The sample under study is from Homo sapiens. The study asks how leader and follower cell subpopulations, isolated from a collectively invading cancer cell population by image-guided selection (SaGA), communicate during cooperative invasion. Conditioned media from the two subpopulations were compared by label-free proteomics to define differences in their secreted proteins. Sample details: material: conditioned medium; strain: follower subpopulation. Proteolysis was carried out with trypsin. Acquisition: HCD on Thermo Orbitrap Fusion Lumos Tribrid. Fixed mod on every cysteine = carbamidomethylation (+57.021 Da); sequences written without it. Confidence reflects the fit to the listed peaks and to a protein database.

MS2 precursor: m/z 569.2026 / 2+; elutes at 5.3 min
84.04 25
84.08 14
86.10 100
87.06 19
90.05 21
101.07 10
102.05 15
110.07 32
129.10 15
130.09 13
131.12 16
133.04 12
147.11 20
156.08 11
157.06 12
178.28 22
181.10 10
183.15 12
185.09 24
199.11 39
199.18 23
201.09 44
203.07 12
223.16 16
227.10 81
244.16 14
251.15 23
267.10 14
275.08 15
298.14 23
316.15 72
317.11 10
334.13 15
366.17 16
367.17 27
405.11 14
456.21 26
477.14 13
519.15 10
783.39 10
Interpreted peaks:
* 84.04 = immonium E-H2O
* 87.06 = immonium N
* 90.05 = y1
* 102.05 = immonium E
* 133.04 = immonium C(cam)
* 201.09 = y2-H2O
* 203.07 = b2
* 298.14 = y3-H2O
* 316.15 = y3
* 317.11 = b3
* 405.11 = internal CED
* 477.14 = b4
* 519.15 = internal DNCE
Likeliest peptide: SDNCEDTPEA (confidence 99%)
Molecular formula: C42H64N12O23S
Theoretical neutral mass: 1136.3928 Da
Precursor error: -1.9 ppm
Bond coverage: 5 of 9
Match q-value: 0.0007
Organism: Homo sapiens